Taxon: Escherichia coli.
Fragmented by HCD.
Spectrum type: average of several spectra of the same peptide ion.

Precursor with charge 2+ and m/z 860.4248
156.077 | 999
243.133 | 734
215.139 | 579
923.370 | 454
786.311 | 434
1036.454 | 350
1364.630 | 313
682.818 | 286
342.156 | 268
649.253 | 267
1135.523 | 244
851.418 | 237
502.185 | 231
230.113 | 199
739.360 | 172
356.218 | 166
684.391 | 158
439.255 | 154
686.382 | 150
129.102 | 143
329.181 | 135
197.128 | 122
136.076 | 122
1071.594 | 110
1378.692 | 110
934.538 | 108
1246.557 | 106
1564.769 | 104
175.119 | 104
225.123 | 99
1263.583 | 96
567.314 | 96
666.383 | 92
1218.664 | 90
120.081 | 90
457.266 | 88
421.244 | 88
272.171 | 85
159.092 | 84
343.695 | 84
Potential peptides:
  ELITQVIHHFC[Carbamidomethyl]WH: 99%
Molecular formula: C80H114N22O19S
Calculated mass: 1718.8351 Da
Protein: Acetylornithine deacetylase (argE, P23908)
Location: 371-383
Species: Escherichia coli
Order taken from the database: E1-L2
Interpreted peaks: 156.077 y1 | 342.156 y2 | 502.185 y3 | 649.253 y4 | 786.311 y5 | 923.370 y6 | 1036.454 y7 | 1135.523 y8 | 1263.583 y9 | 1364.630 y10 | 682.818 y10²⁺ | 739.360 y11²⁺ | 243.133 b2 | 356.218 b3 | 457.266 b4 | 684.391 b6 | 934.538 b8 | 1071.594 b9 | 1218.664 b10 | 1378.692 b11 | 1564.769 b12 | 1246.557 y9-NH3 | 225.123 b2-H2O | 439.255 b4-H2O | 567.314 b5-H2O | 666.383 b6-H2O | 215.139 a2 | 851.418 prec-H2O²⁺ | 230.113 int. TQ | 329.181 int. TQV | 120.081 imm(F) | 159.092 imm(W)